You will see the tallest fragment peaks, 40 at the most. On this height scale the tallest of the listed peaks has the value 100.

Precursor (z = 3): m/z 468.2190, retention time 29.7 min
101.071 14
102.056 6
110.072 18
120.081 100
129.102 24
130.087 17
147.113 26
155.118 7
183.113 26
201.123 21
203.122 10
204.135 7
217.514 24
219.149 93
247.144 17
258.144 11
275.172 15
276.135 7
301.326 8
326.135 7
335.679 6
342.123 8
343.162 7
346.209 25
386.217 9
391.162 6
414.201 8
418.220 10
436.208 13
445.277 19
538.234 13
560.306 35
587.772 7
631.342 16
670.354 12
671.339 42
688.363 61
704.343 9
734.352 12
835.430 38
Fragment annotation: y1 (147.11), y1-H2O (129.10), a2 (201.12), imm H (110.07), y1-NH3 (130.09), y7 (631.34), y3 (275.17), y11++ (538.23), y9++ (436.21), y8 (734.35), y3-NH3 (258.14), int CTH (342.12), y12++ (587.77), y2 (204.14), a1 (102.06)
Candidates, best first:
1. EVVCTHCPTGTAGK, probability 0.99
PTMs: none | Chemical formula: C57H95N17O20S2 | Theoretical neutral mass: 1401.6381 Da | Mass error: -2.1 ppm | Share of listed intensity explained: 26% | Protein: Laminin subunit gamma-1 (Lamc1, P02468) | Species: Mus musculus | Precursor neutral mass: 1401.635 Da | Order not fixed by the main ion series: E1-V2, C4-T5, P8-T11
Probably mixed in: VFQDVAQK/2 at m/z 467.75, with b2 (247.14), y3 (346.21), y4 (445.28), y5 (560.31), y6 (688.36), y7 (835.43)

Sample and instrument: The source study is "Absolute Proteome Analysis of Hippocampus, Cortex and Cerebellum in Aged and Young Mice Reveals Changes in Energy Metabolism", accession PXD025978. In terms of species, the sample is from Mus musculus. The digest was prepared with trypsin. For these measurements the instrument was Q Exactive HF and fragmentation was done by HCD.